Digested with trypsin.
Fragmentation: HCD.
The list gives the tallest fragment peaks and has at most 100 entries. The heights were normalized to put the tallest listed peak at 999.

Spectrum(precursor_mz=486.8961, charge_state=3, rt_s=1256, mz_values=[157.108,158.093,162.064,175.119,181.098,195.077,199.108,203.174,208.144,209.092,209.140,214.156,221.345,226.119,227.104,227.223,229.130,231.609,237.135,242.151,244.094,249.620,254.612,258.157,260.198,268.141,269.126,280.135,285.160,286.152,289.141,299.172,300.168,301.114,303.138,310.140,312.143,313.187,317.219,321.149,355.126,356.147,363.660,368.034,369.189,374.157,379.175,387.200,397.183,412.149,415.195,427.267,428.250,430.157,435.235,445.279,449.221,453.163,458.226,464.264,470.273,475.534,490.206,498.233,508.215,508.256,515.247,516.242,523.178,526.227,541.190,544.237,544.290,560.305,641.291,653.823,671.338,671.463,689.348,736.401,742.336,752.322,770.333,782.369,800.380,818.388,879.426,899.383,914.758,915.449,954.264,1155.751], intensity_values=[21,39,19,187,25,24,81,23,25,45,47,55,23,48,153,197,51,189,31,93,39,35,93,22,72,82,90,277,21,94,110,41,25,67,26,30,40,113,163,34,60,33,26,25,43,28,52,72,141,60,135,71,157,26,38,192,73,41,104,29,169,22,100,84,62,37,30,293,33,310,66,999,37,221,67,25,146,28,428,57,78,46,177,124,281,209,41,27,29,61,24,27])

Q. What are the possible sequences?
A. EREEPEEDQGLK - very high, 99%

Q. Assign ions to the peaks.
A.
260.198	y2
317.219	y3
445.279	y4
560.305	y5
689.348	y6
818.388	y7
915.449	y8
458.226	y8++
286.152	b2
415.195	b3
544.237	b4
641.291	b5
321.149	b5++
770.333	b6
899.383	b7
427.267	y4-H2O
428.250	y4-NH3
671.338	y6-H2O
800.380	y7-H2O
449.221	y8-H2O++
268.141	b2-H2O
269.126	b2-NH3
397.183	b3-H2O
526.227	b4-H2O
312.143	b5-H2O++
752.322	b6-H2O
258.157	a2
387.200	a3
516.242	a4
742.336	a6
199.108	internal-EP-CO
209.092	internal-EP-H2O
227.104	internal-EP
244.094	internal-DQ
299.172	internal-QGL
301.114	internal-DQG
356.147	internal-EEP
430.157	internal-EDQG